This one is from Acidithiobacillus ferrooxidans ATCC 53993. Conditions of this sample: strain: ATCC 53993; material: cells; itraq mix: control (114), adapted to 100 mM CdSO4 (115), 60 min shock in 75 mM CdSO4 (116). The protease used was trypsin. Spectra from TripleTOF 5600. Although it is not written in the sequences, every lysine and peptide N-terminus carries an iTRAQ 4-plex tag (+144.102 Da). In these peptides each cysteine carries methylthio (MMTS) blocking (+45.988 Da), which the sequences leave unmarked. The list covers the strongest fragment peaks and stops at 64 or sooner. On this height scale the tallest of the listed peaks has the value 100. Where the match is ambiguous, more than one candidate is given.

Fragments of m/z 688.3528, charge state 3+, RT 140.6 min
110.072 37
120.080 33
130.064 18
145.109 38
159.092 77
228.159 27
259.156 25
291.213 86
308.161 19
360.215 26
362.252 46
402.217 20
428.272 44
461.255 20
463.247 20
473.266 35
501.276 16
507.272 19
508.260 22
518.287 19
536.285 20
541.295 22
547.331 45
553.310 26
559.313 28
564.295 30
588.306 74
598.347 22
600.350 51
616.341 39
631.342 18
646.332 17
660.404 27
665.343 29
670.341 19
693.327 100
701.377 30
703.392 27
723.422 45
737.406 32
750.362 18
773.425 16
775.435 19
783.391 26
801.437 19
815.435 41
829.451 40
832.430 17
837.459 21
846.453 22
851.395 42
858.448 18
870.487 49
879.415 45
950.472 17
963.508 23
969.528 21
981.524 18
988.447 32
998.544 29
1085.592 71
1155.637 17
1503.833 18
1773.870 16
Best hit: NTFGEWVSQFGLHQLR (confidence 99%)
PTMs: only the fixed ones; Formula: C92[13C]3H139N26[15N]O25; Calculated mass: 2062.0506 Da; Error: -6.8 ppm; Neutral mass: 2062.037 Da; Residues the ladder does not order: T2-F3, G11-L12, H13-R16
Peak annotations: 110.072 (immonium H), 120.080 (immonium F), 145.109 (tag ion), 159.092 (immonium W), 259.156 (b1), 507.272 (b3), 536.285 (y4-NH3), 553.310 (y4), 564.295 (b4), 693.327 (b5), 723.422 (y6), 870.487 (y7), 879.415 (b6), 981.524 (y8-NH3), 998.544 (y8), 1085.592 (y9)